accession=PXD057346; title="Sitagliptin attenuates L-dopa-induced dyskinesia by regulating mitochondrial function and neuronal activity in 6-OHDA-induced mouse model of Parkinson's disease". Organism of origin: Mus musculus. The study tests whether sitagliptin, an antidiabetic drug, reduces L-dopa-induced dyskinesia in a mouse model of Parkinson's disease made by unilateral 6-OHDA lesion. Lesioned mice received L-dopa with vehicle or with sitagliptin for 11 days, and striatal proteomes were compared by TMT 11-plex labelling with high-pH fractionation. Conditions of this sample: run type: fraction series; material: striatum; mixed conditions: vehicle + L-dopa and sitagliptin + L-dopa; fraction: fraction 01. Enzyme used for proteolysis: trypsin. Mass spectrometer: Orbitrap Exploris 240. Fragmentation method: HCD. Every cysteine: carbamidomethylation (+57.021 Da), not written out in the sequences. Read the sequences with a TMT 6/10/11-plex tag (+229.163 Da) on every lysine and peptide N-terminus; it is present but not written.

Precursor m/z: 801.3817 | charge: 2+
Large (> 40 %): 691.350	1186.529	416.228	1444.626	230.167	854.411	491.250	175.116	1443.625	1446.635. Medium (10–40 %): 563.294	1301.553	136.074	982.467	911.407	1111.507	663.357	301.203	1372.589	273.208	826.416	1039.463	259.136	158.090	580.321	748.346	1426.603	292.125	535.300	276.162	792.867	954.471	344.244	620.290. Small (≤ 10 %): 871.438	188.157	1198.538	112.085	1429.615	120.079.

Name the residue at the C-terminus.
Arginine, i.e. R.

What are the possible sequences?
ADFQYQESQTR
Certainty: 99%
Other possibilities: none

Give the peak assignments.
691.35 [b4], 1186.53 [y9], 416.23 [b2], 230.17 [tag ion], 854.41 [b5], 491.25 [y4], 175.12 [y1], 563.29 [b3], 1301.55 [y10], 136.07 [imm Y], 982.47 [b6], 911.41 [y7], 1111.51 [b7], 663.36 [a4], 301.20 [b1], 273.21 [a1], 826.42 [a5], 1039.46 [y8], 259.14 [y2-NH3], 158.09 [y1-NH3], 748.35 [y6], 292.13 [int QY], 535.30 [a3], 276.16 [y2], 792.87 [precursor-NH3++], 954.47 [a6], 620.29 [y5], 1198.54 [b8], 112.09 [imm R-NH3], 120.08 [imm F]